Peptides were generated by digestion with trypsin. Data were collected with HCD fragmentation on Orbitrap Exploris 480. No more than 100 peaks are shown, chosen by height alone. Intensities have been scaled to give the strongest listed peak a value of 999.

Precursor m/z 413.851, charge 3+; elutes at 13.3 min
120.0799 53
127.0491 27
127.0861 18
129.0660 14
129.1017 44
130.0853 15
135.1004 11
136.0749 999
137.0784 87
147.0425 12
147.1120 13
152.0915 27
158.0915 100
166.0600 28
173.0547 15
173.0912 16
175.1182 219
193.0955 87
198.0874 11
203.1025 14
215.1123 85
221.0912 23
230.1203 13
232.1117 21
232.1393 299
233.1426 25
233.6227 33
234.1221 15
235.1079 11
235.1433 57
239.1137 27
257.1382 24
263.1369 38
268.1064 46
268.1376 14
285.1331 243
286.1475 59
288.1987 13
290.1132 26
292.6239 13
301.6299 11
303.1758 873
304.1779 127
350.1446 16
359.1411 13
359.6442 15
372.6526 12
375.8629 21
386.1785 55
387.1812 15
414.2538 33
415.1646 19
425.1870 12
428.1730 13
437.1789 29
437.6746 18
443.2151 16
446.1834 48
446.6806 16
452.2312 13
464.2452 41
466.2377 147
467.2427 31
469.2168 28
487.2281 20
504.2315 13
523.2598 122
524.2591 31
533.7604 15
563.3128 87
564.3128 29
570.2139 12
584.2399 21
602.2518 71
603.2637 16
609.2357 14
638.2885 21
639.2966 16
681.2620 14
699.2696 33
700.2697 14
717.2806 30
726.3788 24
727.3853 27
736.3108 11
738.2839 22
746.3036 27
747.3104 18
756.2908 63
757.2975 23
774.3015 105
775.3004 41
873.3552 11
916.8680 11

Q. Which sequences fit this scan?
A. FHTTDDGYAGR
Certainty: 99%
Not ruled out: none

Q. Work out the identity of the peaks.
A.
175.1182 → y1
232.1393 → y2
303.1758 → y3
152.0915 → y3^2
466.2377 → y4
233.6227 → y4^2
523.2598 → y5
638.2885 → y6
285.1331 → b2
386.1785 → b3
487.2281 → b4
602.2518 → b5
301.6299 → b5^2
717.2806 → b6
359.1411 → b6^2
774.3015 → b7
158.0915 → y1-NH3
215.1123 → y2-NH3
286.1475 → y3-NH3
469.2168 → b4-H2O
584.2399 → b5-H2O
292.6239 → b5-H2O^2
699.2696 → b6-H2O
756.2908 → b7-H2O
257.1382 → a2
746.3036 → a7
129.0660 → int AG
173.0547 → int DG
193.0955 → int GY-CO
203.1025 → int TT
221.0912 → int GY
235.1079 → int YA
239.1137 → int HT
120.0799 → Imm-F
136.0749 → Imm-Y
137.0784 → Imm-Y isotope
233.1426 → y2 isotope
234.1221 → y4^2 isotope
304.1779 → y3 isotope
387.1812 → b3 isotope
467.2427 → y4 isotope
524.2591 → y5 isotope
639.2966 → y6 isotope
700.2697 → b6-H2O isotope
747.3104 → a7 isotope
757.2975 → b7-H2O isotope
775.3004 → b7 isotope

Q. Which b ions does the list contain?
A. b2, b3, b4, b5, b6 and b7.

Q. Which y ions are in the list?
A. y1, y2, y3, y4, y5 and y6.

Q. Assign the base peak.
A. The peak at m/z 136.0749 belongs to Imm-Y, i.e. the immonium ion of tyrosine.

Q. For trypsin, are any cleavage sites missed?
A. No, none.